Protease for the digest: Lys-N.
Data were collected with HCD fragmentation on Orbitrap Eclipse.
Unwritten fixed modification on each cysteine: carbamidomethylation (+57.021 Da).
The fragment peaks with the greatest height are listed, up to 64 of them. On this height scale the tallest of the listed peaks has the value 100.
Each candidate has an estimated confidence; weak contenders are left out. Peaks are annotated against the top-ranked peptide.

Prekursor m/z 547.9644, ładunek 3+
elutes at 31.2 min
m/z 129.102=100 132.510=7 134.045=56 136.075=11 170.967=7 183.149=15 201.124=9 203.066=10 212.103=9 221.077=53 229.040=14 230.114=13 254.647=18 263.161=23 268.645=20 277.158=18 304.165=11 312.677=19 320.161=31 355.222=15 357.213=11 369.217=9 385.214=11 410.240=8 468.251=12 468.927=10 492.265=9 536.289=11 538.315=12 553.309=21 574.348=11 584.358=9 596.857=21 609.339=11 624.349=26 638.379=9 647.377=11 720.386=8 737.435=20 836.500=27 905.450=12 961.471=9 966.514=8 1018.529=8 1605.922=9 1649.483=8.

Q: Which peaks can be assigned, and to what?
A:
| m/z | ion |
|---|---|
| 134.05 | y1+ |
| 201.12 | internal-VT |
| 203.07 | y2-H2O+ |
| 212.10 | internal-TQ-H2O |
| 221.08 | y2+ |
| 230.11 | internal-TQ |
| 268.65 | b5-NH3++ |
| 277.16 | b5++ |
| 304.17 | b6-NH3++ |
| 312.68 | b6++ |
| 357.21 | internal-VKE |
| 369.22 | b7++ |
| 410.24 | b8-NH3++ |
| 536.29 | b5-NH3+ |
| 538.32 | b10-H2O++ |
| 553.31 | b5+ |
| 596.86 | b11++ |
| 624.35 | b6+ |
| 638.38 | b12-H2O++ |
| 647.38 | b12++ |
| 737.44 | b7+ |
| 836.50 | b8+ |
| 905.45 | y8+ |
| 1018.53 | y9+ |

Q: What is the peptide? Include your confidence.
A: KVTSHAIVKEVTQSD
ID confidence: very high, 99%

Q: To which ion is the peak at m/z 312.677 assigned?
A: The peak at m/z 312.677 is b6++: the first 6 residues (KVTSHA), charge 2+.

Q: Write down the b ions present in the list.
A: b5, b6, b7, b8, b11 and b12.

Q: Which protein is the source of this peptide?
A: Neurofilament medium polypeptide (NEFM, P07197), residues 902 to 916.